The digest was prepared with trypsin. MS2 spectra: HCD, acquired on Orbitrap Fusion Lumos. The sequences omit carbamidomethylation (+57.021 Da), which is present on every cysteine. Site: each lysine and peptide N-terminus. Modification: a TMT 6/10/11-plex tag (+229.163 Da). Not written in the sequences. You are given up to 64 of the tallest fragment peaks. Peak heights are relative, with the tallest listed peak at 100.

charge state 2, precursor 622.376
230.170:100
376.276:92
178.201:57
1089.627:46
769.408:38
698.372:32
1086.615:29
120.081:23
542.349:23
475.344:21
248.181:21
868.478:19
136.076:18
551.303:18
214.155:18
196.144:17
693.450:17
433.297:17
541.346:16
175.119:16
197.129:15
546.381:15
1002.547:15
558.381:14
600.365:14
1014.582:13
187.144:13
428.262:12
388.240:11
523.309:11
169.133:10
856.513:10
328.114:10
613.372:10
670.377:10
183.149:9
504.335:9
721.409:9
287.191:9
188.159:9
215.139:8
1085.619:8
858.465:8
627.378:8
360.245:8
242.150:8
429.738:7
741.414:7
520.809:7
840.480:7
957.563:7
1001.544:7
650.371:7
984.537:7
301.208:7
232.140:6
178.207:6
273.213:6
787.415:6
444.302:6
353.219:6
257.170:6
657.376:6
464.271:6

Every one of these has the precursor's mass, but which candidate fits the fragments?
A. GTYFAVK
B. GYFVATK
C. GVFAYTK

Pick A, GTYFAVK.

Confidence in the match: 99%
Annotated peaks:
immonium F	120.081
immonium Y	136.076
whole tag	230.170
b(1)	287.191
a(2)	360.245
y(1)	376.276
b(2)	388.240
y(2)	475.344
a(3)	523.309
y(3)	546.381
b(3)	551.303
parent-H2O++	613.372
a(4)	670.377
y(4)	693.450
b(4)	698.372
a(5)	741.414
b(5)	769.408
a(6)	840.480
y(5)	856.513
b(6)	868.478
y(6)	957.563